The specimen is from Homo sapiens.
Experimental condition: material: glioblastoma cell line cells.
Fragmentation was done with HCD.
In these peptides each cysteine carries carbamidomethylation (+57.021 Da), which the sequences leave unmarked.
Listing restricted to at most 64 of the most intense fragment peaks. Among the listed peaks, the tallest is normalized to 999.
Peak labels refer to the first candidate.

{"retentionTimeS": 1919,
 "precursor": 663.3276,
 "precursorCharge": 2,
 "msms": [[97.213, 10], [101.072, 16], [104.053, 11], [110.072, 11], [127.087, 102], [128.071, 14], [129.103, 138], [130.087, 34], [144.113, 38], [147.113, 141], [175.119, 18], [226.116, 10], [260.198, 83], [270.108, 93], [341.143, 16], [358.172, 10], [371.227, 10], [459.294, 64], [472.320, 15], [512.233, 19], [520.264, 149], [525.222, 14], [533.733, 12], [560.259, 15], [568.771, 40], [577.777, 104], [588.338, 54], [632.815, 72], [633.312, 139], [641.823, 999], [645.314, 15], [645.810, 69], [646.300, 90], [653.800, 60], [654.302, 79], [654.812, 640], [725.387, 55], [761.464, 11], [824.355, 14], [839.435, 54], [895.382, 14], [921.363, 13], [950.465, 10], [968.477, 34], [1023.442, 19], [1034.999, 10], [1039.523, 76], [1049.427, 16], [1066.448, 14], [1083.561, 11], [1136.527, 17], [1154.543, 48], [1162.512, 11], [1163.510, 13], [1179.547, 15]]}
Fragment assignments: {"147.113": "y1", "260.198": "y2", "459.294": "y4", "588.338": "y5", "725.387": "y6", "839.435": "y7", "968.477": "y8", "1039.523": "y9", "520.264": "y9^2", "1154.543": "y10", "577.777": "y10^2", "358.172": "b3", "1066.448": "b9", "533.733": "b9^2", "1179.547": "b10", "129.103": "y1-H2O", "130.087": "y1-NH3", "371.227": "y3-NH3", "950.465": "y8-H2O", "1136.527": "y10-H2O", "568.771": "y10-H2O^2", "270.108": "b2-NH3", "341.143": "b3-NH3", "921.363": "b8-NH3", "1049.427": "b9-NH3", "525.222": "b9-NH3^2", "1162.512": "b10-NH3", "144.113": "a1", "654.812": "prec-NH3^2", "101.072": "Imm-Q", "110.072": "Imm-H", "1163.510": "b10-NH3 M+1"}
ID: [Carbamyl]-KDAENHEAQLK
Conf.: 99%
Theoretical neutral mass: 1324.6371 Da
Precursor mass error: +2.6 ppm
Matched intensity: 53%
Cleavages seen: 9 of 10
Taxon: Homo sapiens
Order not shown by the fragments: A8-Q9